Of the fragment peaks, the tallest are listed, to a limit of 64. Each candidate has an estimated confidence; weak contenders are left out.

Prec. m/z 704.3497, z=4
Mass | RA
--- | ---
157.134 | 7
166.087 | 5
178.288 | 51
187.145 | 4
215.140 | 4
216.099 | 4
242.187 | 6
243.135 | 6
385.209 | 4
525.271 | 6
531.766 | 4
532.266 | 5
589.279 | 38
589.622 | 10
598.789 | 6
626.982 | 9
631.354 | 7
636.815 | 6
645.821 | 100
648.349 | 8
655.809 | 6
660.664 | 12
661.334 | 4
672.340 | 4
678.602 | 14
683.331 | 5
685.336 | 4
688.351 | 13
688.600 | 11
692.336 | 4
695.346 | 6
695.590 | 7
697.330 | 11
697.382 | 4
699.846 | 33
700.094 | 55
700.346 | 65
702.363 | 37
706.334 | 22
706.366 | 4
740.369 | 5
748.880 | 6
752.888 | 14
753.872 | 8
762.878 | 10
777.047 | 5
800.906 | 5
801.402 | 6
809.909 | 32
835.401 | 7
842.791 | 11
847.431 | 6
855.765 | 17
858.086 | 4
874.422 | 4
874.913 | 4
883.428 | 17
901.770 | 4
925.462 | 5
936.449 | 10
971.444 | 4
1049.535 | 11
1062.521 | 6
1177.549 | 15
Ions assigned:
631.354  y6
847.431  y8
1062.521  y11
531.766  y11++
1177.549  y12
589.279  y12++
645.821  y13++
702.363  y14++
752.888  y15++
809.909  y16++
883.428  y17++
626.982  y18+++
660.664  y19+++
777.047  y21+++
858.086  y23+++
243.135  b2
672.340  b5
835.401  b6
936.449  b7
1049.535  b8
525.271  b8++
598.789  b9++
655.809  b10++
706.334  b11++
762.878  b12++
636.815  y13-H2O++
800.906  y16-H2O++
801.402  y16-NH3++
874.422  y17-H2O++
874.913  y17-NH3++
697.330  b11-H2O++
753.872  b12-H2O++
215.140  a2
688.351  parent-CH4SO++++
699.846  parent-H2O++++
700.094  parent-NH3++++
216.099  internal NT
532.266  y11++ 13C
688.600  parent-CH4SO++++ 13C
700.346  parent-NH3++++ 13C
Assignment: IEKDWYTLM(+15.99)NTIIN(+0.98)GSASEADAARK (confident, 99%)
Chemical formula: C121H192N32O43S; Calculated monoisotopic mass: 2813.3542 Da; Error: +5.5 ppm; Cleavages seen: 14 of 24; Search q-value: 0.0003; Organism: Escherichia coli; Order taken from the database: I1-E2, K3-D4, G15-A17, S18-E19, A20-K25

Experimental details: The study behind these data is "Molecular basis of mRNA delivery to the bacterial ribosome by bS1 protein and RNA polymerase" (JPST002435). Organism: Escherichia coli. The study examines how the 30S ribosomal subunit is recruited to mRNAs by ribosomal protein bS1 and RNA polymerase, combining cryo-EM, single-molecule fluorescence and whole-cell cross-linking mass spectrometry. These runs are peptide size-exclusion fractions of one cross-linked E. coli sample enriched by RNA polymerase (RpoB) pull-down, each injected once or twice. Digest: trypsin. Instrument = Orbitrap Fusion Lumos; fragmentation = HCD.